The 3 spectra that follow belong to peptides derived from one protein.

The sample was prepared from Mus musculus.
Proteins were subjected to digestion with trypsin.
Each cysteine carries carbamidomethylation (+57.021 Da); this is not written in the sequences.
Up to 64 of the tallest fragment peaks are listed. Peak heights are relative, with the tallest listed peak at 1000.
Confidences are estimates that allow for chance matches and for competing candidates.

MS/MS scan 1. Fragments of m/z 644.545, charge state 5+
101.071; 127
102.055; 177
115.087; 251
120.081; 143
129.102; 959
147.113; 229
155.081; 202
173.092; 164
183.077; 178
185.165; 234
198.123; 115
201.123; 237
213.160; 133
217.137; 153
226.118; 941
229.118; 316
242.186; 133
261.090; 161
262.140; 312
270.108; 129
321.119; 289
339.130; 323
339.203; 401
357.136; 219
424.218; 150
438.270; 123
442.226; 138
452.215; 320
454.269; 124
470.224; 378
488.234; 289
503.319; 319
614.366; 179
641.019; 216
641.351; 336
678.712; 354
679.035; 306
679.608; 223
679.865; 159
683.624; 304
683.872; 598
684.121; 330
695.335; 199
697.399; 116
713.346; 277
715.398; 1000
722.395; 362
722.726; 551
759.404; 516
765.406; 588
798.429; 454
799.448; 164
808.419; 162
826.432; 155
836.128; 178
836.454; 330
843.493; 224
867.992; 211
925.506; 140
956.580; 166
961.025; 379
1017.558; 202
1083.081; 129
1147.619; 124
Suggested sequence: EASSLPQLVEMIADHQIETGLLKPDLKDK (prob. 99%)
Annotation: Q immonium 101.071, a1 102.055, y1-H2O 129.102, y1 147.113, a2 173.092, b2-H2O 183.077, LV-CO internal 185.165, PQ-CO internal 198.123, SL internal 201.123, LV internal 213.160, PQ internal 226.118, VE internal 229.118, LK internal 242.186, EM internal 261.090, y2 262.140, b3-H2O 270.108, LPQ internal 339.203, b4-H2O 357.136, PQLV internal 438.270, LKPD internal 454.269, b5-H2O 470.224, b5 488.234, y4 503.319, y11++ 614.366, y17+++ 641.019, y17+++ 13C 641.351, y18+++ 678.712, b7-H2O 695.335, b7 713.346, y6 715.398, y19+++ 722.395, y19+++ 13C 722.726, y20+++ 765.406, y21+++ 798.429, b8-H2O 808.419, b8 826.432, y22+++ 836.128, y7 843.493, y15++ 867.992, b9 925.506, y8 956.580, y17++ 961.025, y18++ 1017.558, y19++ 1083.081, y20++ 1147.619

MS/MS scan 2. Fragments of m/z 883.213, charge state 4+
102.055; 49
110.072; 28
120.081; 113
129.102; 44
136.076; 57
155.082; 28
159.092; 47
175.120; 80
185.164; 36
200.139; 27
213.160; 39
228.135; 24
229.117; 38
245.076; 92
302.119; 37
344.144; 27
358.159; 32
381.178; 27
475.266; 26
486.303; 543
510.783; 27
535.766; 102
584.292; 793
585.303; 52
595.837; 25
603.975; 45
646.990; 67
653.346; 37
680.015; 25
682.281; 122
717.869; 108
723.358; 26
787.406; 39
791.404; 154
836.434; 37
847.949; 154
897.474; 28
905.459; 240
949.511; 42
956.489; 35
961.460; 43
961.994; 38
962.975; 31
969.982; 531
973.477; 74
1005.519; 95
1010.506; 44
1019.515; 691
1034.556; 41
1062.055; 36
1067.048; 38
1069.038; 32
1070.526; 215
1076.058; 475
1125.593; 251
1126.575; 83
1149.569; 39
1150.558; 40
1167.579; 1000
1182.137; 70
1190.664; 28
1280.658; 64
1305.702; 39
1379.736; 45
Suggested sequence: AKDRHDLIAGIDEFLDEVIVLPPGEWDPTIR (prob. 99%)
Annotation: E immonium 102.055, H immonium 110.072, F immonium 120.081, PG internal 155.082, W immonium 159.092, y1 175.120, VI-CO internal 185.164, b2 200.139, VI internal 213.160, DL internal 229.117, DE internal 245.076, DEV internal 344.144, IDE internal 358.159, PPGE internal 381.178, b8++ 475.266, y4 486.303, b9++ 510.783, y9++ 535.766, y10++ 584.292, b11++ 595.837, b16+++ 603.975, b17+++ 646.990, b12++ 653.346, b18+++ 680.015, PPGEWD internal 682.281, b13++ 717.869, b6 723.358, y6 787.406, b14++ 791.404, b7 836.434, b15++ 847.949, b16++ 905.459, b8 949.511, b17-NH3++ 961.460, b17++ 969.982, y8 973.477, b18-H2O++ 1010.506, b18++ 1019.515, b19-H2O++ 1067.048, y9 1070.526, b19++ 1076.058, b20++ 1125.593, y10-H2O 1149.569, y10-NH3 1150.558, y10 1167.579, b21++ 1182.137, b11 1190.664, y11 1280.658, b12 1305.702, y12 1379.736

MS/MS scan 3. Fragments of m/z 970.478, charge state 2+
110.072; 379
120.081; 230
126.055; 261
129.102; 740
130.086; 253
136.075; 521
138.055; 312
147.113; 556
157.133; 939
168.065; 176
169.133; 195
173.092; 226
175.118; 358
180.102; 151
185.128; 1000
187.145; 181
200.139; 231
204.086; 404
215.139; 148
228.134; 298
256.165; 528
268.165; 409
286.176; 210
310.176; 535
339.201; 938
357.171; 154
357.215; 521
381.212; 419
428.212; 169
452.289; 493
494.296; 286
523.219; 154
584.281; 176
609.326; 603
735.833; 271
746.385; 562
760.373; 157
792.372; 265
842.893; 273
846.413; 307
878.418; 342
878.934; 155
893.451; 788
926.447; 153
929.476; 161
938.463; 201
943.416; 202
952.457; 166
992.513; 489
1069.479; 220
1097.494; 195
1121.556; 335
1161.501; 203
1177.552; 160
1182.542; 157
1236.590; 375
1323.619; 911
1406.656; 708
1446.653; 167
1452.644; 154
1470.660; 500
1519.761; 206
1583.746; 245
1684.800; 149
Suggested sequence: AIATLM(+15.99)SDEVFHDIAYK (prob. 99%)
Annotation: H immonium 110.072, F immonium 120.081, y1-H2O 129.102, y1-NH3 130.086, Y immonium 136.075, y1 147.113, a2 157.133, AT internal 173.092, b2 185.128, TL-CO internal 187.145, TL internal 215.139, b3 256.165, IAT-H2O internal 268.165, IAT internal 286.176, y2 310.176, b4-H2O 339.201, b4 357.215, y3 381.212, b5-H2O 452.289, y4 494.296, y5 609.326, y12++ 735.833, y6 746.385, y13-CH4SO++ 760.373, y13++ 792.372, y14++ 842.893, y15-CH4SO++ 846.413, y15++ 878.418, y7 893.451, y16-NH3++ 926.447, y8 992.513, y9 1121.556, y10 1236.590, y11 1323.619, y12-CH4SO 1406.656, b13 1446.653, y12-H2O 1452.644, y12 1470.660, y13 1583.746, y14 1684.800

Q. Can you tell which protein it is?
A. Electrogenic sodium bicarbonate cotransporter 1 (Slc4a4, O88343).

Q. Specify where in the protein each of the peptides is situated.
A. EASSLPQLVEMIADHQIETGLLKPDLKDK (175-203), AIATLMSDEVFHDIAYK (343-359), AKDRHDLIAGIDEFLDEVIVLPPGEWDPTIR (360-390).

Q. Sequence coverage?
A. Of the 1079 residues in the protein, the peptides cover 77, or 7%.